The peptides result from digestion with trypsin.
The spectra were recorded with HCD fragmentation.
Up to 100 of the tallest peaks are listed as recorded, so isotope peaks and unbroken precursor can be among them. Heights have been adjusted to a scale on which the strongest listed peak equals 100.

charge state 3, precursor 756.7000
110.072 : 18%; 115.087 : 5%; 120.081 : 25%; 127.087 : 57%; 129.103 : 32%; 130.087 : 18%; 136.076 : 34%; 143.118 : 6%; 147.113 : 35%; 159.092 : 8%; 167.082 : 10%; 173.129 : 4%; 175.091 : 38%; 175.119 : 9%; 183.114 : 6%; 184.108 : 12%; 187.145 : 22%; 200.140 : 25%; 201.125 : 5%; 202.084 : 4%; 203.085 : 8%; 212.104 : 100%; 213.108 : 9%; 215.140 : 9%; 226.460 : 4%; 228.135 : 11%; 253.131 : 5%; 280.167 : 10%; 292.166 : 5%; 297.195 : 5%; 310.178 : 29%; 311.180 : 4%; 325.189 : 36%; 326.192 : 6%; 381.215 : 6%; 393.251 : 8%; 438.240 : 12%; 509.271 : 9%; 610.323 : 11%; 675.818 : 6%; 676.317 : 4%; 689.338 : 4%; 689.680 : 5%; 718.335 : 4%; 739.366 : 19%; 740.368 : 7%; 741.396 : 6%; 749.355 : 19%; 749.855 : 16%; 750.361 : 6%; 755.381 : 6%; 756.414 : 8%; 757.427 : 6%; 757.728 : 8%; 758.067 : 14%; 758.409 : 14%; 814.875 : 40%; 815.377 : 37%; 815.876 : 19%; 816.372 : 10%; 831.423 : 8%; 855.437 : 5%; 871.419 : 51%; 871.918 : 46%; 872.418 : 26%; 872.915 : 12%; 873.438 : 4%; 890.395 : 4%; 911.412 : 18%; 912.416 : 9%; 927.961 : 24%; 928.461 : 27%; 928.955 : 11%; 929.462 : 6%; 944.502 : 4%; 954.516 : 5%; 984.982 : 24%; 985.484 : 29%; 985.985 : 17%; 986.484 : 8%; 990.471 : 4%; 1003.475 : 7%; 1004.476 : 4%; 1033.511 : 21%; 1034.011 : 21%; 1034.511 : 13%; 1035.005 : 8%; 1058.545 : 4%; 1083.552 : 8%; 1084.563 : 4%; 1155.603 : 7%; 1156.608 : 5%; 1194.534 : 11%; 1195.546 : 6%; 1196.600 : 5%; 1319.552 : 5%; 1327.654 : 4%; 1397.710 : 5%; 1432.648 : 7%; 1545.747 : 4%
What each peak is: 147.113 y1, 310.178 y2, 381.215 y3, 438.240 y4, 509.271 y5, 610.323 y6, 739.366 y7, 911.412 y9, 1194.534 y12, 675.818 y13^2, 749.355 y14^2, 814.875 y15^2, 871.419 y16^2, 927.961 y17^2, 984.982 y18^2, 1033.511 y19^2, 689.338 y19^3, 203.085 b2, 129.103 y1-H2O, 130.087 y1-NH3, 292.166 y2-H2O, 175.091 a2, 184.108 int PN-CO, 200.140 int NI-CO, 212.104 int PN, 228.135 int NI, 325.189 int PNI, 120.081 imm(F), 136.076 imm(Y), 213.108 int PN M+1, 311.180 y2 M+1, 326.192 int PNI M+1, 676.317 y13^2 M+1, 740.368 y7 M+1, 749.855 y14^2 M+1, 750.361 y14^2 M+2, 815.377 y15^2 M+1, 815.876 y15^2 M+2, 816.372 y15^2 M+3, 871.918 y16^2 M+1, 872.418 y16^2 M+2, 872.915 y16^2 M+3, 912.416 y9 M+1, 928.461 y17^2 M+1, 928.955 y17^2 M+2, 929.462 y17^2 M+3, 985.484 y18^2 M+1, 985.985 y18^2 M+2, 986.484 y18^2 M+3, 1034.011 y19^2 M+1, 1034.511 y19^2 M+2, 1035.005 y19^2 M+3, 1195.546 y12 M+1
Proposed sequence: AMPNILMFRPADGN[+0.9840]ETAGAYK
Probability correct: 98%
Next best: none
Mods: deamidation on N14
Calculated monoisotopic mass: 2267.0715 Da
Error: +2.9 ppm
Intensity explained: 74%
Measured neutral mass: 2267.078 Da
Order not fixed by the main ion series: A1-M2, P10-D12, G13-N14